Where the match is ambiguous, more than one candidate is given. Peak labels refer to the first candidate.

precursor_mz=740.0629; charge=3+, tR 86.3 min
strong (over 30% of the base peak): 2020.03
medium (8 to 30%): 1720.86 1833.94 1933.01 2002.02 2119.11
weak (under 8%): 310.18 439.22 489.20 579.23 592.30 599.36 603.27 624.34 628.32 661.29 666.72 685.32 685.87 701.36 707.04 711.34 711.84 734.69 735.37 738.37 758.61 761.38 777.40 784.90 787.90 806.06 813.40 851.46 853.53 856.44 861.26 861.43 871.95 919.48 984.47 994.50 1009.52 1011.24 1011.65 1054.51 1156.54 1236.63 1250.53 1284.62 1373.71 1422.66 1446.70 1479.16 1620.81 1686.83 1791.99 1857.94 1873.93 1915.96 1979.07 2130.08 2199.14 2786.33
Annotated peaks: [(310.18, "y2"), (439.22, "y3"), (624.34, "y5"), (707.04, "y18 3+"), (711.34, "y11 2+"), (738.37, "y6"), (851.46, "y7"), (1284.62, "y10"), (1720.86, "y14"), (1833.94, "y15"), (1915.96, "y16-NH3"), (1933.01, "y16"), (2002.02, "y17-H2O"), (2020.03, "y17"), (2119.11, "y18")]
Rank 1: VVSVLTVVHQDW[Trp->Kynurenin]LNGKEYK, probability 85%
Mods: oxidation to kynurenine on W12 | Elemental formula: C101H160N26O30 | Calculated mass: 2217.1794 Da | Mass error: -5.6 ppm | Cleavages seen: 12 of 18 | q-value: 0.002 | From protein: Immunoglobulin heavy constant gamma 2 (IGHG2, P01859) | Organism: Homo sapiens | Neutral mass: 2217.167 Da

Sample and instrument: The biological source of the sample is Homo sapiens. The study examines protein persulfidation and total proteome changes in esophageal epithelium across healthy squamous, reflux-exposed (GERD) and metaplastic (Barrett's esophagus) tissue from patients. Experimental models altering hydrogen sulfide levels are also used. Recorded for this sample: material: esophageal biopsy. The peptides result from digestion with trypsin. Data acquired on timsTOF Pro 2.